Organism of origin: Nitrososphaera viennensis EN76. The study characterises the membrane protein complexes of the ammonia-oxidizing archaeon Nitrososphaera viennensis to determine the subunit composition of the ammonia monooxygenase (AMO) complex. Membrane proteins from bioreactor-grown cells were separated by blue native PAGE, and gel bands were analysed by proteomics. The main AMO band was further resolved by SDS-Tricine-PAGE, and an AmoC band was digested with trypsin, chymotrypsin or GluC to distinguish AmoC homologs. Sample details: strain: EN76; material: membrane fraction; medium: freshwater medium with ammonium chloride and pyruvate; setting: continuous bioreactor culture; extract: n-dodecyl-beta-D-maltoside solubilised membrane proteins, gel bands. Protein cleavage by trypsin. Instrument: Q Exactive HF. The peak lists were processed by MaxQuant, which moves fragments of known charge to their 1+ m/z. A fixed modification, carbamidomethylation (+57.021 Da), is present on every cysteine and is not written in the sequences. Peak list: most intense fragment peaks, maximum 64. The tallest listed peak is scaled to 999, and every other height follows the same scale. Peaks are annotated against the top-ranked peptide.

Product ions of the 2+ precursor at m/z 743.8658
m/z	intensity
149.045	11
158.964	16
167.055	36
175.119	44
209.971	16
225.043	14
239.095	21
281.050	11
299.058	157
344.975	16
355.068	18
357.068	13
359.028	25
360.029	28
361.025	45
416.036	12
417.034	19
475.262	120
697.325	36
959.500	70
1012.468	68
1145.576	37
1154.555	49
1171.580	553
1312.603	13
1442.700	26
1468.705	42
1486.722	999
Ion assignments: 175.119 -> y1, 475.262 -> y4, 959.500 -> y8, 1171.580 -> y10, 1012.468 -> b9, 1312.603 -> b12, 1154.555 -> y10-NH3, 1486.722 -> precursor, 697.325 -> internal PDRNVD
Interpretation: VTDPDRNVDTAQR
Confidence in the match: probable, 85%
Alternatives: nothing close
Modified residues: none; Monoisotopic mass: 1485.7172 Da; Bonds covered: 4 of 12; Termini: one end was not made by the enzyme; Stretches of unproven order: V1-D3, P4-D5, R6-D9, T10-Q12